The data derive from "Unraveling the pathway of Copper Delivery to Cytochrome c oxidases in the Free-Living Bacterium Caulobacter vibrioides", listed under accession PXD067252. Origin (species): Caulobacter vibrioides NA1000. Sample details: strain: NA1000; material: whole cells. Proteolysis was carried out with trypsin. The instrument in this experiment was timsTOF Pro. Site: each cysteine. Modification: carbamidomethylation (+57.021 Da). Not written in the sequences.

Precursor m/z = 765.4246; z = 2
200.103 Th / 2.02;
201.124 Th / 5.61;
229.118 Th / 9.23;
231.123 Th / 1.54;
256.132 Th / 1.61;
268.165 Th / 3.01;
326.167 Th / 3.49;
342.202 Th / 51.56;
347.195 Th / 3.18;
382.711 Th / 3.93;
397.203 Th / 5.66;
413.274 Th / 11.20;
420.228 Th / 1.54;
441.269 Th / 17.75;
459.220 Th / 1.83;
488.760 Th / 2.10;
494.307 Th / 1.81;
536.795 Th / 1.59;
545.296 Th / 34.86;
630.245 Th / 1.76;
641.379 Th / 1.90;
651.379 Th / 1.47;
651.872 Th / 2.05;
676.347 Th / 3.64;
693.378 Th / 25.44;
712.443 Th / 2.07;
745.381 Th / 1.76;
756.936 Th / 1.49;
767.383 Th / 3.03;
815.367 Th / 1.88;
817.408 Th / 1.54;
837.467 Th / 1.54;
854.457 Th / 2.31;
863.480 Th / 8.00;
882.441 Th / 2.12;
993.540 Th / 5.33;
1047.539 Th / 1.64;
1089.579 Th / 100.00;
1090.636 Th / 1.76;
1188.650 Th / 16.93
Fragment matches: a2 (201.124); b2 (229.118); int VAP (268.165); b3 (342.202); y7++ (382.711); a4 (413.274); b4 (441.269); y10++ (545.296); y6-NH3 (676.347); y6 (693.378); b8 (837.467); y8 (863.480); y10 (1089.579); y11 (1188.650)
Candidate: VELVPEVAPNHVAR (probable)
Modifications: none; Molecular formula: C68H112N20O20; Monoisotopic mass: 1528.8362 Da; Share of listed intensity explained: 83%; Bonds covered: 6 of 13; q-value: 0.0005; Protein match: peptidylprolyl isomerase (CCNA_01654, A0A0H3C747); Protein positions: 55-68; Measured neutral mass: 1528.835 Da; Peptide ends: one end was not made by the enzyme